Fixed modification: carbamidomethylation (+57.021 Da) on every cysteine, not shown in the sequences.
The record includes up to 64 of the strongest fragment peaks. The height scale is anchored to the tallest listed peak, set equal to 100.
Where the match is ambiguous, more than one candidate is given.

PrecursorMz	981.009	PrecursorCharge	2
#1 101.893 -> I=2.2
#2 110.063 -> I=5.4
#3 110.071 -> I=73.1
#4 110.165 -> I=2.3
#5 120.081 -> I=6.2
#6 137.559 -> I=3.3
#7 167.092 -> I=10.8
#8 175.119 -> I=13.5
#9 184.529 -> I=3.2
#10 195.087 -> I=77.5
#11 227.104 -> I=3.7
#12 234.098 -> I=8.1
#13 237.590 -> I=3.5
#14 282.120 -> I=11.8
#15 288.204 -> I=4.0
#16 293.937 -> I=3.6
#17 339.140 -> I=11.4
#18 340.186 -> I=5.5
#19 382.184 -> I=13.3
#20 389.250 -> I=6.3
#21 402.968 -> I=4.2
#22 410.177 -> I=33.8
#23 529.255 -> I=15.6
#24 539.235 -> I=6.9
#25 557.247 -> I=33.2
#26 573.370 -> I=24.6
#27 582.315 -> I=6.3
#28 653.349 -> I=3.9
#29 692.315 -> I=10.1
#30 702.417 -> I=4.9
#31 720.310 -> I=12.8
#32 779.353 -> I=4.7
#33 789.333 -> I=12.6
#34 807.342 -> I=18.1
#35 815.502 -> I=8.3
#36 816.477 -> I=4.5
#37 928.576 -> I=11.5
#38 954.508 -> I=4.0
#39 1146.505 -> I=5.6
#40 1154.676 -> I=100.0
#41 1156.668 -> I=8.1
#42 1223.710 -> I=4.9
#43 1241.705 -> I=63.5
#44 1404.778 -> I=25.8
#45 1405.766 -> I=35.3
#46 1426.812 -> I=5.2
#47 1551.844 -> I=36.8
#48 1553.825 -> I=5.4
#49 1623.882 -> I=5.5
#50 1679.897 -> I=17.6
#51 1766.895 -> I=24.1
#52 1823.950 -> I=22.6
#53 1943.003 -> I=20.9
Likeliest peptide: HGSGAFYSPELLEALTLR - 0.99
PTMs: none
Molecular formula: C89H137N23O27
Calculated mass: 1960.0054 Da
Matched intensity: 82%
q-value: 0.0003
Order not shown by the fragments: P9-E10, A14-L15
Fragment assignments:
- 1154.676: y10
- 195.087: b2
- 110.071: immonium H
- 1241.705: y11
- 1551.844: y13
- 410.177: b5
- 557.247: b6
- 1404.778: y12
- 573.370: y5
- 1823.950: y17
- 807.342: b8
- 1679.897: y15
- 529.255: a6
- 175.119: y1
- 382.184: a5
- 720.310: b7
- 789.333: b8-H2O
- 282.120: b3
- 928.576: y8
- 339.140: b4
- 167.092: a2
- 692.315: a7
- 815.502: y7
- 539.235: b6-H2O
- 389.250: y3
- 582.315: internal PELLE
- 120.081: immonium F
- 340.186: internal PEL
- 1223.710: y11-H2O
- 702.417: y6
- 288.204: y2
- 653.349: internal PELLEA
- 227.104: internal PE

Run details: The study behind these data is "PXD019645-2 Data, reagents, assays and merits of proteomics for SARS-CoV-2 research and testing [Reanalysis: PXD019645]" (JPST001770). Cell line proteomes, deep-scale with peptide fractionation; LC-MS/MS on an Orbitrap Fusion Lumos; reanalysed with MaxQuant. Protein digestion was performed with trypsin. Analysis was carried out on Orbitrap Fusion Lumos.